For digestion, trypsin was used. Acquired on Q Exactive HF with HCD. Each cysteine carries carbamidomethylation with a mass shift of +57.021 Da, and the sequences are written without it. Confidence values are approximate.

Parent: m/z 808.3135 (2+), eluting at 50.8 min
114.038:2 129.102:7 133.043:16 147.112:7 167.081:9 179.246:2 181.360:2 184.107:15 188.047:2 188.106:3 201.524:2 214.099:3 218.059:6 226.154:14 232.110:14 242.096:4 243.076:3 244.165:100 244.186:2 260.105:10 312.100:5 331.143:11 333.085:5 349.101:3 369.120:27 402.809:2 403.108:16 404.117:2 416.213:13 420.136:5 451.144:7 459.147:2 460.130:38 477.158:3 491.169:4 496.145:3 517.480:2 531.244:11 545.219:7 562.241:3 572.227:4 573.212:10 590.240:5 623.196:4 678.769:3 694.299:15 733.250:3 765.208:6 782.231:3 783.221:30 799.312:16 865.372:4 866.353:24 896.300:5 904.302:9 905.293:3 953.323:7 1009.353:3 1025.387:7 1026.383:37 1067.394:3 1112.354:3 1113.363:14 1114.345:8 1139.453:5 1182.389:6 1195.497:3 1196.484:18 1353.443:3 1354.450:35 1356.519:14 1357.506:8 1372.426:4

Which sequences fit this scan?
QMCGLCGDYN(deam)GDPK
Assignment confidence: near certain
Lower-ranked matches: none

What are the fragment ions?
244.165 (y_2) | 460.130 (b_4-17) | 1026.383 (y_9) | 1354.450 (b_12-18) | 866.353 (y_8) | 1196.484 (y_11) | 133.043 (imm C(cam)) | 403.108 (b_3-17) | 799.312 (parent-18^2+) | 694.299 (y_6) | 232.110 (a_2) | 226.154 (y_2-18) | 1356.519 (y_12) | 416.213 (y_4) | 531.244 (y_5) | 331.143 (int CGL) | 573.212 (b_5-17) | 260.105 (b_2) | 904.302 (b_8-18) | 451.144 (int GDYN(deam)) | 147.112 (y_1) | 129.102 (y_1-18) | 218.059 (int CG) | 1182.389 (b_10-18) | 590.240 (b_5) | 420.136 (b_3) | 333.085 (int CGD) | 1139.453 (y_10) | 242.096 (b_2-18) | 491.169 (int CGLC) | 572.227 (b_5-18) | 905.293 (b_8-17) | 678.769 (y_12^2+) | 496.145 (int CGDY) | 477.158 (b_4) | 1009.353 (y_9-17) | 243.076 (b_2-17) | 733.250 (b_6-17) | 349.101 (int MCG) | 459.147 (b_4-18)

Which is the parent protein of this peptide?
Mucin-2 (Fcgbp, E9Q9C6, Mus musculus), residues 969 to 982.

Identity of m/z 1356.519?
Peak m/z 1356.519 -> y_12: the last 12 residues (CGLCGDYNGDPK), charge 1+.

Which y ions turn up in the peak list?
y1, y2, y4, y5, y6, y8, y9, y10, y11 and y12.

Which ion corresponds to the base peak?
For m/z 244.165, the assignment is y_2: the last 2 residues (PK), charge 1+.